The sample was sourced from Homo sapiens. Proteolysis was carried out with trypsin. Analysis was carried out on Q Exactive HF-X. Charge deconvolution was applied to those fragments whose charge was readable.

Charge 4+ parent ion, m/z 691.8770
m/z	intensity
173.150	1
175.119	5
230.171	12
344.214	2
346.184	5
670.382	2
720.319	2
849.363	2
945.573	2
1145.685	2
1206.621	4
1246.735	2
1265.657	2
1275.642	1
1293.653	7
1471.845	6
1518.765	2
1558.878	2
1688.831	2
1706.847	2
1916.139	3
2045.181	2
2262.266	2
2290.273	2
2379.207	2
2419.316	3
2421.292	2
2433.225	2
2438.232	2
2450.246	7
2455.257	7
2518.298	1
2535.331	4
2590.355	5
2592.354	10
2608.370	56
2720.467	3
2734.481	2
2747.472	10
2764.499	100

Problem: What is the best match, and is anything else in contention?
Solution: [TMT6plex]-NC[Carbamidomethyl]SEEK[TMT6plex]SPQTSILK[TMT6plex]EGNR (0.99)

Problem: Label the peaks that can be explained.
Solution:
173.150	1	?
175.119	5	y1
230.171	12	intact tag
344.214	2	b1
346.184	5	y3
670.382	2	?
720.319	2	b4
849.363	2	b5
945.573	2	y6
1145.685	2	y8
1206.621	4	b6
1246.735	2	y9
1265.657	2	a7
1275.642	1	b7-H2O
1293.653	7	b7
1471.845	6	y11
1518.765	2	b9
1558.878	2	y12
1688.831	2	b11-H2O
1706.847	2	b11
1916.139	3	y13
2045.181	2	y14
2262.266	2	a14
2290.273	2	b14
2379.207	2	?
2419.316	3	b15
2421.292	2	y17
2433.225	2	?
2438.232	2	?
2450.246	7	?
2455.257	7	?
2518.298	1	?
2535.331	4	?
2590.355	5	?
2592.354	10	?
2608.370	56	?
2720.467	3	?
2734.481	2	?
2747.472	10	?
2764.499	100	precursor

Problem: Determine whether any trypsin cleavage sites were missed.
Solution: 2: after K6 and K14.

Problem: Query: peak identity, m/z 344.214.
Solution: That's b1 at m/z 344.214, in other words the first residue (N), charge 1+.